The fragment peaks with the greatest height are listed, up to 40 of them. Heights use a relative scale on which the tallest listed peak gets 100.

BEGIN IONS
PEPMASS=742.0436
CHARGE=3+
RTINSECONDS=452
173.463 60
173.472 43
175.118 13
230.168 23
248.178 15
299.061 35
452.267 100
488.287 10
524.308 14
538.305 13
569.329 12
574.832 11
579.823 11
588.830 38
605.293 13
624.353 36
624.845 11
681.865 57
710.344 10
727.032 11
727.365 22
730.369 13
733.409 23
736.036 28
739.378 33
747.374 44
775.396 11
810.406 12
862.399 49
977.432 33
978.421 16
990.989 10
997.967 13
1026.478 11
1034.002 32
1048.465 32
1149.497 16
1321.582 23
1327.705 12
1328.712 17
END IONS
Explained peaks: 175.12 [y1], 230.17 [tag ion], 452.27 [b4++], 538.31 [b6++], 579.82 [b7-H2O++], 588.83 [b7++], 605.29 [y6], 624.35 [b8++], 681.87 [b9++], 730.37 [b10-H2O++], 736.04 [precursor-H2O+++], 739.38 [b10++], 747.37 [y8], 810.41 [b12++], 862.40 [y9], 977.43 [y10], 1048.47 [y11], 1149.50 [y12], 1321.58 [y14]
Leading candidate: [TMT6plex]-NK[TMT6plex]SDATTAN[Deamidated]DAASANASR
Confidence in the match: probable, 90%
Modified residues: a TMT 6/10/11-plex tag on the N-terminus, a TMT 6/10/11-plex tag on K2 and deamidation on N9 | Monoisotopic mass: 2223.1133 Da | Precursor error: -2.0 ppm | Explained intensity: 59% | Cleavages seen: 8 of 17 | Taxon: Chaetomium thermophilum

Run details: Material from Thermochaetoides thermophila was analysed. Conditions of this sample: strain: CGMCC 3.17990; material: mycelium; medium: CCM medium; time: 3 days growth; temperature: 30, 50 and 55 °C mixed in one TMT set; fraction: 6. The peptides come from proteins digested with trypsin. The mass spectrometer used was Q Exactive Plus, with HCD as the fragmentation method.